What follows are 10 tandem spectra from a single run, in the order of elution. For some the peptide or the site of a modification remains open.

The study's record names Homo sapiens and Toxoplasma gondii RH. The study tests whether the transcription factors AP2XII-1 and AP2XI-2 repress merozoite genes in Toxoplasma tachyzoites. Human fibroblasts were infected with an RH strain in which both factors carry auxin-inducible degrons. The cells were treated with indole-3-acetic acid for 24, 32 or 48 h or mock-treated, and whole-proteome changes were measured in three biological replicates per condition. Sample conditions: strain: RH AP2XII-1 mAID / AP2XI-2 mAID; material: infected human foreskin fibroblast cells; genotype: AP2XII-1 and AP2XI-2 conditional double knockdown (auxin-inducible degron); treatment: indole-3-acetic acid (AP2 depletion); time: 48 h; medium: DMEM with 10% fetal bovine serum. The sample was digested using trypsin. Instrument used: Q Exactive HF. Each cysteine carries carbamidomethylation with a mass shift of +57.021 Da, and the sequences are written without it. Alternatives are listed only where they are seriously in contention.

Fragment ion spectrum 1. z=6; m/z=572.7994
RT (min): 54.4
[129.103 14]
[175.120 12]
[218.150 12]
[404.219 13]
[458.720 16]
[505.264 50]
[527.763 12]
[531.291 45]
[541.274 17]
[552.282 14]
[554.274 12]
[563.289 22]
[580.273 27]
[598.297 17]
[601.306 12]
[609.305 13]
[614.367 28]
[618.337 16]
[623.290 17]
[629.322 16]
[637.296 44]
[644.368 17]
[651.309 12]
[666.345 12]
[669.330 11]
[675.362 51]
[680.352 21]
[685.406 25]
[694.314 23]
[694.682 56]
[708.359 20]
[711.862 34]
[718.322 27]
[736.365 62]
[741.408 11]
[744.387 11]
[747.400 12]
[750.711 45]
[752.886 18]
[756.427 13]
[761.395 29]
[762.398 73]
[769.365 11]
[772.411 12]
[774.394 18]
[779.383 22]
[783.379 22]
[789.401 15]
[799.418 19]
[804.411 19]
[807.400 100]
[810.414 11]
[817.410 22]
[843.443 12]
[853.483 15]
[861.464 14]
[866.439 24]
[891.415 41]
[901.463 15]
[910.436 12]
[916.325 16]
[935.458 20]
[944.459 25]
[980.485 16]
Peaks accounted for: [(129.103, "y1-H2O"), (531.291, "y6"), (598.297, "b10++"), (644.368, "y7"), (694.682, "b19+++"), (711.862, "b12++"), (718.322, "b6"), (750.711, "b21+++"), (752.886, "b13-NH3++"), (761.395, "b13++"), (774.394, "b22+++"), (807.400, "y19-H2O++")]
Match: KGEEHHVQHLLNVHAASHGPAAQGGAGPLGAGAQK [0.90]
Modified residues: none; Precursor mass error: +5.0 ppm; Intensity explained: 28%; Cleavages seen: 9 of 34; Source protein: RNA recognition motif domain-containing protein (BN1205_015220, B9PGV5)

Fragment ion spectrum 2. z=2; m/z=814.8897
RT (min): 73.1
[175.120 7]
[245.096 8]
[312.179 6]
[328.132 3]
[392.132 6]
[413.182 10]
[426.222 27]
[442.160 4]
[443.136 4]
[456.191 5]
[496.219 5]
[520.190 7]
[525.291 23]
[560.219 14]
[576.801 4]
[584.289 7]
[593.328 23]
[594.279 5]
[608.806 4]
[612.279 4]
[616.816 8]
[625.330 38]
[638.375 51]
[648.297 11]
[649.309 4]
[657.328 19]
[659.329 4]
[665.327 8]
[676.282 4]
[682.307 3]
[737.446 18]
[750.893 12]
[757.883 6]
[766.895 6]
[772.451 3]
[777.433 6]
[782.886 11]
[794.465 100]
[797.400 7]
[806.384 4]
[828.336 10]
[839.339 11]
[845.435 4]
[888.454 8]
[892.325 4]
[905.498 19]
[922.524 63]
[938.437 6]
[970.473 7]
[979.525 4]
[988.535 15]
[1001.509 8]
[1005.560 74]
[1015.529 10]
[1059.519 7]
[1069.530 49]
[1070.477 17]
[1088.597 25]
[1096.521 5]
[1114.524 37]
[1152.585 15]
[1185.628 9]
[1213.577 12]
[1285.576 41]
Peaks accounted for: [(175.120, "y1"), (312.179, "y2"), (392.132, "int(PM[Oxidation]M[Oxidation])"), (413.182, "b4"), (426.222, "y3"), (496.219, "b5-CH4SO"), (520.190, "int(PM[Oxidation]M[Oxidation]Q)"), (525.291, "y4"), (560.219, "b5"), (576.801, "y10-CH4SO++"), (608.806, "y10++"), (625.330, "y11-CH4SO++"), (638.375, "y5"), (657.328, "y11++"), (676.282, "int(PM[Oxidation]M[Oxidation]QGV)"), (737.446, "y6"), (777.433, "y7-NH3"), (782.886, "precursor-CH4SO++"), (794.465, "y7"), (806.384, "precursor-NH3++"), (828.336, "b8-CH4SO"), (905.498, "y8-NH3"), (922.524, "y8"), (1005.560, "y9-CH4SO")]
Match: [Gln->pyro-Glu]-QGFPM[Oxidation]M[Oxidation]QGVLVNHR [0.99]
Modified residues: cyclisation to pyroglutamate on the N-terminus, oxidation on M5 and oxidation on M6; Precursor mass error: +3.0 ppm; Intensity explained: 55%; Cleavages seen: 11 of 13; Source protein: 40S ribosomal protein S6 (BN1205_008650, B9PVR5)

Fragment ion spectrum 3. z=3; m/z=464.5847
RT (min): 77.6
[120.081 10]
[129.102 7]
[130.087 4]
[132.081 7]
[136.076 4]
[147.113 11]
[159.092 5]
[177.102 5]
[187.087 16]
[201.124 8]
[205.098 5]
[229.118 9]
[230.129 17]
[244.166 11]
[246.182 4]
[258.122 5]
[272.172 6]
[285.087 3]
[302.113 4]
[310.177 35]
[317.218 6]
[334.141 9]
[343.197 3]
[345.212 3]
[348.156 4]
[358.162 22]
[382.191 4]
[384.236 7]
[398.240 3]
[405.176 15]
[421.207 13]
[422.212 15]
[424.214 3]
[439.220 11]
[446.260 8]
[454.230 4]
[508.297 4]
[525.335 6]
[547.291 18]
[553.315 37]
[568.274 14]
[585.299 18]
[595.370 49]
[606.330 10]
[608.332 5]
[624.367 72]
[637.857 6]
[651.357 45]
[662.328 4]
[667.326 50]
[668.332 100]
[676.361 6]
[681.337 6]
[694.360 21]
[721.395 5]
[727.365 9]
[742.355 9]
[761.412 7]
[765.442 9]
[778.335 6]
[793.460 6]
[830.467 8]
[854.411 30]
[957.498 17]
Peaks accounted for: [(120.081, "immonium F"), (129.102, "y1-H2O"), (130.087, "y1-NH3"), (147.113, "y1"), (244.166, "y2"), (343.197, "b3"), (345.212, "y3"), (398.240, "y4-H2O"), (454.230, "b4-NH3"), (547.291, "y5"), (568.274, "b5-NH3"), (585.299, "b5"), (694.360, "y6")]
Match: KDVQNIFMATPK [0.90]
Modified residues: none; Precursor mass error: +3.2 ppm; Intensity explained: 14%; Cleavages seen: 7 of 11; Source protein: RNA helicase (BN1205_037430, B9Q0C6)

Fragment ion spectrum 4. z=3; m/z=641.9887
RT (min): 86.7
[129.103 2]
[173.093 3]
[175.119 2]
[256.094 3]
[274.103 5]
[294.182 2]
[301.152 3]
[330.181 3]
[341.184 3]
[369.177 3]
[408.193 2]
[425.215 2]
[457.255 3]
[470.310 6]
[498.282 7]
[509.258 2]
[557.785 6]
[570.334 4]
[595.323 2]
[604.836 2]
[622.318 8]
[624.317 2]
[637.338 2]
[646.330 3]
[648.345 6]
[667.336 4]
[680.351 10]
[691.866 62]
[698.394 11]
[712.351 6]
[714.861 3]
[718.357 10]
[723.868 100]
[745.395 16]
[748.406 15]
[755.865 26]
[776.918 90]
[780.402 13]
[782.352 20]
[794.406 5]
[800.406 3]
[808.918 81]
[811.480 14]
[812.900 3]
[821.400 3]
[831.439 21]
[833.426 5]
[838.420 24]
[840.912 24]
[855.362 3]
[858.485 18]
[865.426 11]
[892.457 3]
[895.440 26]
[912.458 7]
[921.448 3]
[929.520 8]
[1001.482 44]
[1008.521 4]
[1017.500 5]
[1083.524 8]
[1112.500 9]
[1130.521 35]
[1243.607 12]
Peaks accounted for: [(175.119, "y1"), (301.152, "b4"), (470.310, "y4-CH4SO"), (595.323, "y10++"), (680.351, "y12-CH4SO++"), (712.351, "y12++"), (723.868, "y13-CH4SO++"), (755.865, "y13++"), (808.918, "y15-CH4SO++"), (840.912, "y15++")]
Match: SGVGISSM[Oxidation]GVMRPDLVM[Oxidation]R [0.45]; else SGVGISSM[Oxidation]GVM[Oxidation]RPDLVMR [0.35]; else SGVGISSMGVM[Oxidation]RPDLVM[Oxidation]R [0.05]
The peaks do not settle the modification site.
Likely also present: TDGPVIQLPNAR (2+, m/z 640.85): b3 274.103, y4 457.255, y5 570.334, y6 698.394, y7 811.480

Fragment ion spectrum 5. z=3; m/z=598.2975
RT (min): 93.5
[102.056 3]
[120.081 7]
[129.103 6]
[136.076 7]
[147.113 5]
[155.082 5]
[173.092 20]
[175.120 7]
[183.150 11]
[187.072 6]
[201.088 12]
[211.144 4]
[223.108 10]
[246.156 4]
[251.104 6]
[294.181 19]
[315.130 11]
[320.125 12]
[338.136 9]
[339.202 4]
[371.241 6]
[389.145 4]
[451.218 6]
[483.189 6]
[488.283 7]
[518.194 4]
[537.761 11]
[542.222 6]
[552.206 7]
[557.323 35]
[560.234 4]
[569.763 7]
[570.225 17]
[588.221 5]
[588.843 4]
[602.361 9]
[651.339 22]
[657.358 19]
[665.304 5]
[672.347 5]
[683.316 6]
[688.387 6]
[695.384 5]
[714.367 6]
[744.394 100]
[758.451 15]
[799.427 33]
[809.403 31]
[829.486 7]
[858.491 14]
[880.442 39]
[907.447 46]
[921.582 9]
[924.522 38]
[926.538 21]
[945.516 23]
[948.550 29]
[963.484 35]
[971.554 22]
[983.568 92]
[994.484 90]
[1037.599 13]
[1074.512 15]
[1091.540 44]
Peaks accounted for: [(102.056, "immonium E"), (175.120, "y1"), (187.072, "b2"), (315.130, "b3"), (371.241, "y3"), (557.323, "y4"), (569.763, "y9-NH3++"), (672.347, "y5"), (809.403, "y6"), (880.442, "y7"), (963.484, "y8-CH4SO"), (1091.540, "y9-CH4SO")]
Match: GEQIPIQM[Oxidation]AHDWPVR [0.90]
Modified residues: oxidation on M8; Precursor mass error: -1.1 ppm; Intensity explained: 21%; Cleavages seen: 8 of 14; Source protein: H(+)-transporting two-sector ATPase (BN1205_077490, B6KAW0)

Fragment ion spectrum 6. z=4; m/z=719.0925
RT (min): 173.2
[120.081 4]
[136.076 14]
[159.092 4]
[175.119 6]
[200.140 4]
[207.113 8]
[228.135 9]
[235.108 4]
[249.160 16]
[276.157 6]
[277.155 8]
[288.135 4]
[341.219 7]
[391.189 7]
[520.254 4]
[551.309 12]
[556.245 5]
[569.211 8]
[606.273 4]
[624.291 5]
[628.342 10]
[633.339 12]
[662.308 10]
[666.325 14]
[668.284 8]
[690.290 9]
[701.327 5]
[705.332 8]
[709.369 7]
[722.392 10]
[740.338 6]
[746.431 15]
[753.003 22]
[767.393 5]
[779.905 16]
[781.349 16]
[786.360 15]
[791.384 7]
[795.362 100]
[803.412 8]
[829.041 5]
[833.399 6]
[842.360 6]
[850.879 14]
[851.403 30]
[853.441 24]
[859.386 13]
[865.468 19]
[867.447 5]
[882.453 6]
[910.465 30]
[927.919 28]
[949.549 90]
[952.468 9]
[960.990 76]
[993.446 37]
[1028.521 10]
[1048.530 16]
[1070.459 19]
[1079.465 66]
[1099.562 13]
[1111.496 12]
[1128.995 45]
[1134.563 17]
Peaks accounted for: [(136.076, "immonium Y"), (175.119, "y1"), (200.140, "int(IN-CO)"), (228.135, "int(IN)"), (249.160, "a2"), (276.157, "y4++"), (277.155, "b2"), (341.219, "int(IIN)"), (391.189, "y6++"), (551.309, "y4"), (556.245, "y10++"), (666.325, "y5"), (690.290, "y12++"), (753.003, "y20+++"), (781.349, "y6"), (786.360, "y14-H2O++"), (795.362, "y14++"), (850.879, "y15-NH3++"), (859.386, "y15++"), (910.465, "b16++"), (927.919, "y16++"), (993.446, "y17++"), (1070.459, "y19-H2O++"), (1079.465, "y19++"), (1111.496, "y10"), (1128.995, "y20++")]
Match: YIINLVGDMHQPLHMGSADDDYGRR [0.99]
Modified residues: none; Precursor mass error: +0.8 ppm; Intensity explained: 51%; Cleavages seen: 14 of 24; Source protein: S1/P1nuclease (BN1205_091210, B6KFB6)

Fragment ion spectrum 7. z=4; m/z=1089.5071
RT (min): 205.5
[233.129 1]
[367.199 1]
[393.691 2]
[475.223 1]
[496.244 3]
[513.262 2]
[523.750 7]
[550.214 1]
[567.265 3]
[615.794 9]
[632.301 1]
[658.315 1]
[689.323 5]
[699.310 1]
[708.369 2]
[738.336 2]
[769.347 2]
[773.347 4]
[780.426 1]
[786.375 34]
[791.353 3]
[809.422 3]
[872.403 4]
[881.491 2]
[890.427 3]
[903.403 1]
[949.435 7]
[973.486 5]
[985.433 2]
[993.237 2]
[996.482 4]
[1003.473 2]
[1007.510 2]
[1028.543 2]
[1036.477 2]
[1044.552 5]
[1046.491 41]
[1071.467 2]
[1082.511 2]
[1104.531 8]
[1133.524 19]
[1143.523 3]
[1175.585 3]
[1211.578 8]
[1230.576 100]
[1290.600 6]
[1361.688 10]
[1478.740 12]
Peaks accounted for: [(367.199, "b4-NH3"), (393.691, "y7++"), (475.223, "y8++"), (496.244, "b5-NH3"), (513.262, "b5"), (523.750, "y9++"), (567.265, "y10++"), (615.794, "y11++"), (658.315, "b6-H2O"), (689.323, "y6"), (769.347, "y7-NH3"), (773.347, "b7-H2O"), (786.375, "y7"), (791.353, "b7"), (890.427, "b8"), (949.435, "y8"), (1046.491, "y9"), (1133.524, "y10"), (1230.576, "y11")]
Match: QIAAEYDVTDGPNDQGEMYTRPGILGDAFPSPYPNEEAAR [0.60]

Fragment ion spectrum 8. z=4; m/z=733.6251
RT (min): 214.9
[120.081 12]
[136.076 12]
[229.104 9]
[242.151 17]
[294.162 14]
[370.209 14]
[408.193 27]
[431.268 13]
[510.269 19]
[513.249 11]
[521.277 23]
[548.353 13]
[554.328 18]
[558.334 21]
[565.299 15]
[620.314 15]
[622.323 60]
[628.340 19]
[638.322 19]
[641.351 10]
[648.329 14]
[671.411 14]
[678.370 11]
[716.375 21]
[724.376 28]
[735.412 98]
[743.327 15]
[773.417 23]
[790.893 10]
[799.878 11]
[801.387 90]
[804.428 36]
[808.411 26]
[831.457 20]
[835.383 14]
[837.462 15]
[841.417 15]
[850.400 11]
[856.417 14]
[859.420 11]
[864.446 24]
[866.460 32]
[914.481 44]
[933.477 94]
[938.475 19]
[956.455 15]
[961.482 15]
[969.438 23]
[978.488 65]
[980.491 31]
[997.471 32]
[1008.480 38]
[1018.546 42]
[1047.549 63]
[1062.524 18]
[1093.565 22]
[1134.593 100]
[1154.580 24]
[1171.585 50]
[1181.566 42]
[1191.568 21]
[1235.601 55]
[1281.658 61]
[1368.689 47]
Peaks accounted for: [(242.151, "b2"), (370.209, "b3"), (408.193, "y3"), (521.277, "y4"), (554.328, "b5"), (622.323, "y5"), (641.351, "b6"), (671.411, "y6-CH4SO"), (735.412, "y6"), (864.446, "y7"), (961.482, "y8-NH3"), (978.488, "y8"), (1235.601, "y10"), (1281.658, "y23++")]
Match: LQQLASTLTENVNNAVEQNELTLNM[Oxidation]K [0.90]
Modified residues: oxidation on M25; Precursor mass error: +2.0 ppm; Intensity explained: 27%; Cleavages seen: 11 of 25

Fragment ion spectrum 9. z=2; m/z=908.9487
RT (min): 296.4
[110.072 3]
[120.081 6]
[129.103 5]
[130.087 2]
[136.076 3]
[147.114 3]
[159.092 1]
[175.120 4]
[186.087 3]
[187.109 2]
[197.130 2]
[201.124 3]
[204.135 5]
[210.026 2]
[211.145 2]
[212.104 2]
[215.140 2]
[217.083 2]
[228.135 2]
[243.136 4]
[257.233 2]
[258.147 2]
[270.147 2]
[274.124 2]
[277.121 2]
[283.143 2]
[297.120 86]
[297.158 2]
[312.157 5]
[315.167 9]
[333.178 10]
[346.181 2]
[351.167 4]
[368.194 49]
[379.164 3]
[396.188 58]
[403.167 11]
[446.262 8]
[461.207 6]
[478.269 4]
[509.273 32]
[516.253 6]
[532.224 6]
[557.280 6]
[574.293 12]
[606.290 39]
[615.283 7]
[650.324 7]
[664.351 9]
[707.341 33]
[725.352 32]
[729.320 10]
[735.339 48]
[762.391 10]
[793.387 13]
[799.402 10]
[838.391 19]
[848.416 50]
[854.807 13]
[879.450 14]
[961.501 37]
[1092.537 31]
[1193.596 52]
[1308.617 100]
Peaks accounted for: [(129.103, "y1-H2O"), (130.087, "y1-NH3"), (147.114, "y1"), (186.087, "int(GQ)"), (187.109, "y2-NH3"), (204.135, "y2"), (215.140, "int(LE-CO)"), (217.083, "int(DT)"), (228.135, "int(QV)"), (243.136, "int(LE)"), (274.124, "int(CI)"), (297.120, "b3"), (315.167, "y3-H2O"), (333.178, "y3"), (346.181, "int(TML)"), (368.194, "a4"), (379.164, "b4-NH3"), (396.188, "b4"), (403.167, "int(LEC)"), (446.262, "y4"), (461.207, "int(LDTM)"), (509.273, "b5"), (516.253, "int(LLEC)"), (606.290, "y5"), (707.341, "b7-H2O"), (725.352, "b7"), (735.339, "y6"), (838.391, "b8-H2O"), (848.416, "y7"), (961.501, "y8"), (1092.537, "y9"), (1193.596, "y10"), (1308.617, "y11")]
Match: [Gln->pyro-Glu]-QGQVLDTMLLECIEGK [0.99]
Modified residues: cyclisation to pyroglutamate on the N-terminus; Precursor mass error: +4.5 ppm; Intensity explained: 82%; Cleavages seen: 13 of 15; Source protein: Putative transmembrane protein (BN1205_098700, B9PIN1)

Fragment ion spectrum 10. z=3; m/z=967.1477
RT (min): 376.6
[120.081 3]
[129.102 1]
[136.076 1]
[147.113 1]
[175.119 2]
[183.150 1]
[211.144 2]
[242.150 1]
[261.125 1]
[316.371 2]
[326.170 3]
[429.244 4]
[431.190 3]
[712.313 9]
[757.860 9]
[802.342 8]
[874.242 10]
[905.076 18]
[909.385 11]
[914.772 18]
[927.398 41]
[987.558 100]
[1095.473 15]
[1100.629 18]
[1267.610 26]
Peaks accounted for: [(120.081, "immonium F"), (129.102, "y1-H2O"), (147.113, "y1"), (183.150, "int(IP-CO)"), (211.144, "int(IP)"), (242.150, "int(QI)"), (261.125, "int(IM[Oxidation])"), (431.190, "int(PAFD)"), (712.313, "b6"), (909.385, "b8-H2O"), (927.398, "b8"), (987.558, "y9"), (1095.473, "b10"), (1100.629, "y10")]
Match: HADQIM[Oxidation]NTPAFDELEAIPSLVMEIAK [0.60]